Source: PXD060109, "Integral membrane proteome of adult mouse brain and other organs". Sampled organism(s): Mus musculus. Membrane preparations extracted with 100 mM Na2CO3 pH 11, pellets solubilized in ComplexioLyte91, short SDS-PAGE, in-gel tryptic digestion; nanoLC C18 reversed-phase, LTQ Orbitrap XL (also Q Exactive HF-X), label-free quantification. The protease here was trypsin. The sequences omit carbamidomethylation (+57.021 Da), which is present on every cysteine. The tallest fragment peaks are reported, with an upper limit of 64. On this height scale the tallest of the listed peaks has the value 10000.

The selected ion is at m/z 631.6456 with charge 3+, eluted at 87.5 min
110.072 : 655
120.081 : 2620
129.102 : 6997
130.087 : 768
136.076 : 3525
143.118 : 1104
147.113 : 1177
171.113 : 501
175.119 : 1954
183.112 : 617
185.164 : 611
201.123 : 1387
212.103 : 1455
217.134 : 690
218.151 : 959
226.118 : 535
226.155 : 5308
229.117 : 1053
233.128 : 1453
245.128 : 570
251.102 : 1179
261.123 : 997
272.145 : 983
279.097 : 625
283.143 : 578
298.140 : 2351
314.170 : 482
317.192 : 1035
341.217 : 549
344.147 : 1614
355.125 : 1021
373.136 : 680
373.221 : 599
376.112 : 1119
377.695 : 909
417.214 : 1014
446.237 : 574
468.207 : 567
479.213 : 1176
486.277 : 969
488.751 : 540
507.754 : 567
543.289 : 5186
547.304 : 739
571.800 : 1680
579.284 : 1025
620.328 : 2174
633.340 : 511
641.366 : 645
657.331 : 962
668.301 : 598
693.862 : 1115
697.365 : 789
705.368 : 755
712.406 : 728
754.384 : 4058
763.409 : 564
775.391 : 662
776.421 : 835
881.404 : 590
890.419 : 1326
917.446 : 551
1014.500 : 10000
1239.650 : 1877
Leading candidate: LS(fo)DYFPKPYPNPEAAR, low, 60%; or (fo)-LSDYFPKPYPNPEAAR, very low, 5%
Assigned peaks (best match): F immonium at 120.081 | Y immonium at 136.076 | y1 at 175.119 | a2 at 201.123 | internal PN at 212.103 | internal FP-CO at 217.134 | internal PK at 226.155 | b2 at 229.117 | internal PY-CO at 233.128 | internal FP at 245.128 | internal DY-CO at 251.102 | internal PY at 261.123 | y5++ at 272.145 | internal DY at 279.097 | internal PEA at 298.140 | y3 at 317.192 | b3 at 344.147 | internal FPK at 373.221 | y7++ at 377.695 | y4 at 446.237 | y9++ at 507.754 | y5 at 543.289 | y10++ at 571.800 | y11++ at 620.328 | y6 at 657.331 | y12++ at 693.862 | internal PKPYPN at 697.365 | y7 at 754.384 | y13++ at 775.391 | y15-H2O++ at 881.404 | y15++ at 890.419 | y8 at 917.446 | y9 at 1014.500 | y11 at 1239.650